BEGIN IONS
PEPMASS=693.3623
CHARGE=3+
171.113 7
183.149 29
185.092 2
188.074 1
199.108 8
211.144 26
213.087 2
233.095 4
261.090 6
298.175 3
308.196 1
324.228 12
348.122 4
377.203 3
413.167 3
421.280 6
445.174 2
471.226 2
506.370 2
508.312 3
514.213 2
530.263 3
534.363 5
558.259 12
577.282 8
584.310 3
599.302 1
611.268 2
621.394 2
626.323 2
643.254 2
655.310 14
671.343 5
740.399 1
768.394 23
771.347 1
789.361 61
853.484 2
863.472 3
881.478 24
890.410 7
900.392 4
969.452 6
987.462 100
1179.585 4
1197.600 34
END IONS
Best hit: MESPIPILPLPTPDAETEK
Match confidence: near certain
Runners-up: none in contention
PTMs: none
Molecular formula: C93H152N20O31S
Monoisotopic mass: 2077.0653 Da
Precursor error: -0.1 ppm
Bond coverage: 12 of 18
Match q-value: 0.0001
Neutral mass: 2077.065 Da
Stretches of unproven order: M1-E2, P9-L10, P13-D14, A15-E16, T17-K19
Matched peaks: y3 = 377.203, y5 = 577.282, y7 = 789.361, y8 = 890.410, y9 = 987.462, y11 = 1197.600, y11++ = 599.302, b2 = 261.090, b3 = 348.122, b4 = 445.174, b5 = 558.259, b6 = 655.310, b7 = 768.394, b8 = 881.478, y7-H2O = 771.347, y9-H2O = 969.452, y11-H2O = 1179.585, b8-H2O = 863.472, a2 = 233.095, a5 = 530.263, a7 = 740.399, a8 = 853.484, PT-CO internal = 171.113, PI-CO internal = 183.149, SP internal = 185.092, PT internal = 199.108, PI internal = 211.144, PD internal = 213.087, SPI internal = 298.175, PIP internal = 308.196, IPI internal = 324.228, PDAE internal = 413.167, PIPI internal = 421.280, PDAET internal = 514.213, PIPIL internal = 534.363, PTPDAE internal = 611.268, PDAETE internal = 643.254

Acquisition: Source organism: Mus musculus. Sample details: material: RNA pull-down eluate from differentiated neuronal cell lysate; extract: desthiobiotinylated RNA affinity purification. Enzyme: trypsin. What were the spectra measured on? Q Exactive HF. Fragments with a clear isotope pattern were recalculated as singly charged ions.